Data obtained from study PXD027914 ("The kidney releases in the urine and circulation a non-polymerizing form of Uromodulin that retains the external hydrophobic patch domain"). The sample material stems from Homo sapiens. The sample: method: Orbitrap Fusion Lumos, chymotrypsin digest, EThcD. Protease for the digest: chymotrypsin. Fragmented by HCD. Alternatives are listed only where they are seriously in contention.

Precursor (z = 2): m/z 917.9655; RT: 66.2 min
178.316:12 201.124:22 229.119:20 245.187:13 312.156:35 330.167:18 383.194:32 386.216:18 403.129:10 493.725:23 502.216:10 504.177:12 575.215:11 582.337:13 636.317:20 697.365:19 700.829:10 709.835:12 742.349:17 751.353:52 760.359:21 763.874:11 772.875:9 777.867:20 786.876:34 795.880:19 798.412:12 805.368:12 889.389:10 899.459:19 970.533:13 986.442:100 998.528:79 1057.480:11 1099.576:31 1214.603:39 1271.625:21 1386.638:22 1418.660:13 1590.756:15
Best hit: TQRPVDTTVTDGM(+15.99)TAIL
P(correct): 99%
Molecular formula: C76H131N21O29S; Calculated monoisotopic mass: 1833.9142 Da; Mass error: +1.2 ppm; Source protein: Protein sidekick-1 (SDK1, Q7Z5N4); Protein positions: 483-499; Organism: Homo sapiens; Order not shown by the fragments: T1-R3, P4-V5
Identified fragments: 201.124 = int(TV), 245.187 = y2, 312.156 = int(PVD), 386.216 = b3, 582.337 = b5, 636.317 = b12^2, 697.365 = b6, 700.829 = b13-H2O^2, 709.835 = b13^2, 751.353 = b14-H2O^2, 760.359 = b14^2, 786.876 = b15-H2O^2, 795.880 = b15^2, 798.412 = b7, 899.459 = b8, 970.533 = a9, 998.528 = b9, 1099.576 = b10, 1214.603 = b11, 1271.625 = b12, 1418.660 = b13, 1590.756 = b15